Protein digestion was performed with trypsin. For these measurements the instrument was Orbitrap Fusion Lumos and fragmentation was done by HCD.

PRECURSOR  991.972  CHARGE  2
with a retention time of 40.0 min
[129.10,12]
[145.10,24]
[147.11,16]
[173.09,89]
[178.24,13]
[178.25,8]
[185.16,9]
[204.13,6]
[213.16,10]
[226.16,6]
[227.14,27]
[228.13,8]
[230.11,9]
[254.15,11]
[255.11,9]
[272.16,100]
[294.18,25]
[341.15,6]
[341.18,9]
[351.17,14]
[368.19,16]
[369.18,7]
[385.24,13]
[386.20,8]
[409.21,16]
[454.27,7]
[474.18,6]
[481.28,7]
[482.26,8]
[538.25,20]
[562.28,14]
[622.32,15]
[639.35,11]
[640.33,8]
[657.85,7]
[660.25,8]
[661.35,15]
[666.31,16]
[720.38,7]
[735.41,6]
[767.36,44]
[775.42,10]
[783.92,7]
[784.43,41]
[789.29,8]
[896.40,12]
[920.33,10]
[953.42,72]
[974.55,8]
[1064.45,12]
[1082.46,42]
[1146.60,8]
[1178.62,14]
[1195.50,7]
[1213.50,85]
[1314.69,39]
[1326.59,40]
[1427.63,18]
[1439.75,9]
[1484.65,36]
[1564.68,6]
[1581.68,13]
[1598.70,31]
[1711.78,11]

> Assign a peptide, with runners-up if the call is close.
TAVLNGTIMEGETQEDFK (99%)

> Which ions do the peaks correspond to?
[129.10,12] y1-18
[145.10,24] a2
[147.11,16] y1
[173.09,89] b2
[178.24,13] none
[178.25,8] none
[185.16,9] VL-28 internal
[204.13,6] none
[213.16,10] VL internal
[226.16,6] none
[227.14,27] none
[228.13,8] LN internal
[230.11,9] TQ internal
[254.15,11] b3-18
[255.11,9] none
[272.16,100] b3
[294.18,25] y2
[341.15,6] none
[341.18,9] none
[351.17,14] none
[368.19,16] none
[369.18,7] none
[385.24,13] b4
[386.20,8] LNGT internal
[409.21,16] y3
[454.27,7] none
[474.18,6] TQED internal
[481.28,7] b5-18
[482.26,8] b5-17
[538.25,20] y4
[562.28,14] none
[622.32,15] none
[639.35,11] b7-18
[640.33,8] b7-17
[657.85,7] none
[660.25,8] none
[661.35,15] none
[666.31,16] y5
[720.38,7] none
[735.41,6] none
[767.36,44] y6
[775.42,10] none
[783.92,7] none
[784.43,41] none
[789.29,8] none
[896.40,12] y7
[920.33,10] none
[953.42,72] y8
[974.55,8] none
[1064.45,12] y9-18
[1082.46,42] y9
[1146.60,8] none
[1178.62,14] none
[1195.50,7] y10-18
[1213.50,85] y10
[1314.69,39] none
[1326.59,40] y11
[1427.63,18] y12
[1439.75,9] none
[1484.65,36] y13
[1564.68,6] none
[1581.68,13] y14-17
[1598.70,31] y14
[1711.78,11] y15

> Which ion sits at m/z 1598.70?
m/z 1598.70 is y14: the last 14 residues (NGTIMEGETQEDFK), charge 1+.

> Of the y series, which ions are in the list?
y1, y2, y3, y4, y5, y6, y7, y8, y9, y10, y11, y12, y13, y14 and y15.

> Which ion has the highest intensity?
m/z 272.16 is b3: the first 3 residues (TAV), charge 1+.